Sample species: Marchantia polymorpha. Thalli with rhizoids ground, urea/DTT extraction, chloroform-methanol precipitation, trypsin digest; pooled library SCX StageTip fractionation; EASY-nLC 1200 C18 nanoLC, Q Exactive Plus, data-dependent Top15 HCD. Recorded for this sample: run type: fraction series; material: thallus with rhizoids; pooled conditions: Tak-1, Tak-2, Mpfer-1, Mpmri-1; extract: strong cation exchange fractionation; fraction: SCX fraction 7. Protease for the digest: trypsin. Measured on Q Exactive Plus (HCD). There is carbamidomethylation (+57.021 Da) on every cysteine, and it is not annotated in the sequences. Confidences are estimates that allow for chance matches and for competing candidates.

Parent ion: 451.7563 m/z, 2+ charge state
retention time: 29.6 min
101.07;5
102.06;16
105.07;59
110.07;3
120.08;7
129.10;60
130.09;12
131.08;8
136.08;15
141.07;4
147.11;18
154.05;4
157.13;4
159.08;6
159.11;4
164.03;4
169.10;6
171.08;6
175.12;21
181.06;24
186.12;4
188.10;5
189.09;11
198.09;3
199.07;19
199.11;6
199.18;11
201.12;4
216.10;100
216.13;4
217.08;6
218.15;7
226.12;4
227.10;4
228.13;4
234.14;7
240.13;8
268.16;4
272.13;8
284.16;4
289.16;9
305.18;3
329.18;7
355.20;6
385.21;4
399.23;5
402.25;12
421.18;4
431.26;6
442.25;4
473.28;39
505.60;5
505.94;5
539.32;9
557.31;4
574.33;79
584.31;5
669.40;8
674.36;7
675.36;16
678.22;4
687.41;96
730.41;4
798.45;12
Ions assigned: 101.07 [immonium Q]; 175.12 [y1]; 188.10 [a2]; 198.09 [b2-H2O]; 199.07 [b2-NH3]; 216.10 [b2]; 228.13 [int IN]; 272.13 [y2-NH3]; 289.16 [y2]; 329.18 [b3]; 399.23 [y7-H2O++]; 402.25 [y3]; 473.28 [y4]; 557.31 [y5-NH3]; 574.33 [y5]; 669.40 [y6-H2O]; 687.41 [y6]; 798.45 [y7-NH3]
Candidates, best first:
- SQLTAINR (99%)
Modifications: none; Elemental formula: C37H67N13O13; Calculated mass: 901.4981 Da; Precursor mass error: -0.1 ppm; Share of listed intensity explained: 51%; Backbone bonds with an ion: 6 of 7; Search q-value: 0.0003; Residues whose order the peaks leave open: S1-Q2